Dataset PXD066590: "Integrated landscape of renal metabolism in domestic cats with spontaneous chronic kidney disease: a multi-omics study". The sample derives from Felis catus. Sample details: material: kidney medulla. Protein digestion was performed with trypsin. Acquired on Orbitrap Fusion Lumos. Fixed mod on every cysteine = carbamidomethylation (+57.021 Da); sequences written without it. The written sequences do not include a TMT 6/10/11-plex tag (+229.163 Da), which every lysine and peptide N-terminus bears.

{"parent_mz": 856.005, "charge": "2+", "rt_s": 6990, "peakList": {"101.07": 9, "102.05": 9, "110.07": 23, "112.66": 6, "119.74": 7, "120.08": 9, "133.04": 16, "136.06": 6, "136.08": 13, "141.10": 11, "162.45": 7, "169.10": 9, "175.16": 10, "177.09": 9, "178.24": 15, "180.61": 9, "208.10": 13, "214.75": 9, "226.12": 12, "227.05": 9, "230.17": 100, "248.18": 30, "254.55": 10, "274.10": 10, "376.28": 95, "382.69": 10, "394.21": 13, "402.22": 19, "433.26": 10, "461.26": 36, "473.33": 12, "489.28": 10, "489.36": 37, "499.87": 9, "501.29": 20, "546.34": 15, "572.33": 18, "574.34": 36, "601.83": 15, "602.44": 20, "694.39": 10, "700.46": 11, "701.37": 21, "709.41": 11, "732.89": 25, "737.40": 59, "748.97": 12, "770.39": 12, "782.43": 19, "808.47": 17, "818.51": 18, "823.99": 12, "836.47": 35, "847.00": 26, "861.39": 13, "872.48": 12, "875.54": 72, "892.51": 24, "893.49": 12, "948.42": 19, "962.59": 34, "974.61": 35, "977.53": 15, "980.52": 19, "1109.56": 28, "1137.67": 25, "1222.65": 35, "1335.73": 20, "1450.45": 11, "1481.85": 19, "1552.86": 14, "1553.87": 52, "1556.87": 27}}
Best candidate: GSSLYVGSELLK
Certainty: confident, 99%
Formula: C72[13C]8H133N15[15N]2O23
Theoretical neutral mass: 1709.9969 Da
Explained intensity: 53%
Source protein: Sema domain-containing protein (UBA7, A0ABI7ZKW7)
Location: 736-747
Protein's organism: Felis catus
Observed mass: 1709.995 Da
Labelled peaks:
- 230.17: cleaved tag
- 376.28: y1
- 875.54: y6
- 737.40: b5
- 489.36: y2
- 574.34: b4
- 461.26: b3
- 1222.65: b10
- 836.47: b6
- 974.61: y7
- 1109.56: b9
- 847.00: precursor-H2O^2
- 1137.67: y8
- 602.44: y3
- 1335.73: b11
- 980.52: b8
- 818.51: y5
- 808.47: a6
- 546.34: a4
- 136.08: immonium Y
- 893.49: b7
- 709.41: a5
- 433.26: a3
- 274.10: internal GSE
- 102.05: immonium E